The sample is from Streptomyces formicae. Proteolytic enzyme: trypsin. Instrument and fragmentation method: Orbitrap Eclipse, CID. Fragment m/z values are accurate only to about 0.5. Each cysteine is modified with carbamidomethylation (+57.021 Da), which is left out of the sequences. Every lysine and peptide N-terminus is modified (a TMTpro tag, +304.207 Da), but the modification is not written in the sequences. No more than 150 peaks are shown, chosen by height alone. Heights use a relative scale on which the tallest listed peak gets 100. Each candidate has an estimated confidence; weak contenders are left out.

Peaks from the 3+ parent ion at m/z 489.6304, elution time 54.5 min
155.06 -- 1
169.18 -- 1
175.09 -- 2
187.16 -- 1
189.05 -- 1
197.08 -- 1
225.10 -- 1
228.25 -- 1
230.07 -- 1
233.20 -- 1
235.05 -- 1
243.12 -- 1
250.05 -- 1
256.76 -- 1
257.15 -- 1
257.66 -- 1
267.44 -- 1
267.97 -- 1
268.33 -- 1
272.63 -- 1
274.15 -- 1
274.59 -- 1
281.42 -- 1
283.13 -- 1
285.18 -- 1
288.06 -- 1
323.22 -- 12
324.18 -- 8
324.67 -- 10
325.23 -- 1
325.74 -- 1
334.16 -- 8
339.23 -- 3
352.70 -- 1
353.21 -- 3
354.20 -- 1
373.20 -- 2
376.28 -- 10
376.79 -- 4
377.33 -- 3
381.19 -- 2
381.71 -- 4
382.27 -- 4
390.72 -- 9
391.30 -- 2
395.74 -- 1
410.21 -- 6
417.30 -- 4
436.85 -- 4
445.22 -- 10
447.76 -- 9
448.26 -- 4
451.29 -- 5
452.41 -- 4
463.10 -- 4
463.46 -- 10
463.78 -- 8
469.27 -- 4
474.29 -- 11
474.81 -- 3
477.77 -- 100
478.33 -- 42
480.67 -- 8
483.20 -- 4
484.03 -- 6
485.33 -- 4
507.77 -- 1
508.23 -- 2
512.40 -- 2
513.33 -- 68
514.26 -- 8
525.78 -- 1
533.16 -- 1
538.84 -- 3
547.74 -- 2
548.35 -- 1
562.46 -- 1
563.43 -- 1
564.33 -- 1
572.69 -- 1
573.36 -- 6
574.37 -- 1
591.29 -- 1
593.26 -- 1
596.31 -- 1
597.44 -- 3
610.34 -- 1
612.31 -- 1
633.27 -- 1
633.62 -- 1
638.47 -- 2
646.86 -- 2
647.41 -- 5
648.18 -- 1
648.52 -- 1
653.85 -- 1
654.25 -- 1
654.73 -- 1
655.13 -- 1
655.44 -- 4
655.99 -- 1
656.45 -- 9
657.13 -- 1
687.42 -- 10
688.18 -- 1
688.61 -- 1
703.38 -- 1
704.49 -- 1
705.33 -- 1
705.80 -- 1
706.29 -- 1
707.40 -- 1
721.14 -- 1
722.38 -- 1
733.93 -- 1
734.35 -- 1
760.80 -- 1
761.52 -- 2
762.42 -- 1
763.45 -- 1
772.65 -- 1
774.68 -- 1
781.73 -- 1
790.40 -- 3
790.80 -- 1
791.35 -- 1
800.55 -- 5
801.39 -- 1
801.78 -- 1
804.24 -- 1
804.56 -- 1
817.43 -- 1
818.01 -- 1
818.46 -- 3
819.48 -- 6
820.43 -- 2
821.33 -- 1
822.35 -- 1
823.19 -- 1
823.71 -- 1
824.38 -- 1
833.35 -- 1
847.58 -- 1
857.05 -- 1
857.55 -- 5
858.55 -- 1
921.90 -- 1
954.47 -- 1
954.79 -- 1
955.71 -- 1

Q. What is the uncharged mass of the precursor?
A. The expression (m/z − 1.00728) × 3 evaluates to 1465.869 Da.

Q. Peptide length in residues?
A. Peptide length = 11 residues.

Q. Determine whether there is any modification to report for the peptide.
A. No modifications to list.

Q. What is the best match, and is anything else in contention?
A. AHPGLNVTVVR [0.99]

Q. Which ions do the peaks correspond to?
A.
- 477.77: y9 2+
- 513.33: b2
- 474.29: y4
- 376.28: b1
- 687.42: y6
- 447.76: b6 2+
- 390.72: b5 2+
- 334.16: b4 2+
- 514.26: b2 13C
- 573.36: y5
- 800.55: y7
- 857.55: y8
- 485.33: a2
- 597.44: b9 2+
- 373.20: y3
- 646.86: b10 2+
- 175.09: y1
- 858.55: y8 13C
- 574.37: y5 13C
- 801.39: y7 13C

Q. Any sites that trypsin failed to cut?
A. Missed cleavages: none.